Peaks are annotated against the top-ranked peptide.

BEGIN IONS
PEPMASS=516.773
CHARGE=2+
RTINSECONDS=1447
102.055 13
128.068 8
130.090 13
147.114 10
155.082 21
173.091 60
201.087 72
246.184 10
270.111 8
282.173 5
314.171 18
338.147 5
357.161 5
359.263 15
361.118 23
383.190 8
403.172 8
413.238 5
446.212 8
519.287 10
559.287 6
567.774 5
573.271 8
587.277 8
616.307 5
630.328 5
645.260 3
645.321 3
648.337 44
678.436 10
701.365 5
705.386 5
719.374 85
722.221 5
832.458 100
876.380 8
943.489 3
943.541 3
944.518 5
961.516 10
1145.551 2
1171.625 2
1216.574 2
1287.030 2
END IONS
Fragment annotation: 147.11 is y1 +K; 246.18 is y2 +V; 359.26 is y3 +L; 519.29 is y4 +C(cam); 648.34 is y5 +E; 719.37 is y6 +A; 832.46 is y7 +I; 961.52 is y8 +E; 201.09 is b2 +AE; 314.17 is b3 +I; 630.33 is y5-H2O; 701.37 is y6-H2O; 943.49 is y8-H2O; 173.09 is a2; 361.12 is internal AEC(cam); 102.06 is imm. E
Candidates, best first: {"AEIAEC(cam)LVK": "almost certain, 99%"}
Mods: carbamidomethylation on C6; Theoretical neutral mass: 1031.5321 Da; Species: Cicer arietinum; Neutral mass: 1031.531 Da; Order not shown by the fragments: none

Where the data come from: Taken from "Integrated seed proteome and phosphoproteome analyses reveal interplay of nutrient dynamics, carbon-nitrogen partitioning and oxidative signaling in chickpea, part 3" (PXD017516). This sample is of Cicer arietinum origin. Cleavage enzyme: trypsin. What were the spectra measured on? TripleTOF 6600.